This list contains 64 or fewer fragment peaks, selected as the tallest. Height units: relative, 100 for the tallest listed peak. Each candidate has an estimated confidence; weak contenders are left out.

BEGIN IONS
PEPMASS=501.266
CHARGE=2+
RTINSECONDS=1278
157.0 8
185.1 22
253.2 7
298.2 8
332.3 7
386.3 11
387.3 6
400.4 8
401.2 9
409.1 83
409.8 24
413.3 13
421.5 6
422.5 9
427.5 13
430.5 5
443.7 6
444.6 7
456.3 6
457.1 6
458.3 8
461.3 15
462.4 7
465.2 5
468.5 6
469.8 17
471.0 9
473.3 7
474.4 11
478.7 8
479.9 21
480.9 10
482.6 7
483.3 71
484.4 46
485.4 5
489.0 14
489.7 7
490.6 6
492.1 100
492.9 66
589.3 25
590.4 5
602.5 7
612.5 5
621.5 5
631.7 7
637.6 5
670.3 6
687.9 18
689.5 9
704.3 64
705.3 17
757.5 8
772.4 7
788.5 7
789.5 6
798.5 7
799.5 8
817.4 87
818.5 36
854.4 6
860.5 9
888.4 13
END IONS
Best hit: LAIDQEGAGK
Confidence in the match: confident, 99%
Runners-up: none
PTMs: none
Molecular formula: C42H72N12O16
Intensity explained: 49%
Observed mass: 1000.517 Da
Explained peaks: 492.1: prec-H2O++; 817.4: y8+; 409.1: y8++; 704.3: y7+; 818.5: y8+ isotope; 589.3: y6+; 185.1: b2+; 705.3: y7+ isotope; 461.3: y5+; 413.3: b4+; 888.4: y9+; 157.0: a2+; 298.2: b3+; 798.5: b8+; 332.3: y4+; 462.4: y5+ isotope; 670.3: b6+; 590.4: y6+ isotope

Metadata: Experimental condition: run type: fraction series; organism: Methanosaeta and Candidatus Velamenicoccus archaeovorus (enrichment culture); material: cells; medium: methanogenic medium with limonene as carbon source; extract: 10 000 S pellet (10kS cells); fraction: gel slice 02. Proteins were digested with trypsin. The spectra come from LTQ Orbitrap Velos, and fragmentation was by CID. MS2 resolution: low (0.5 m/z tolerance).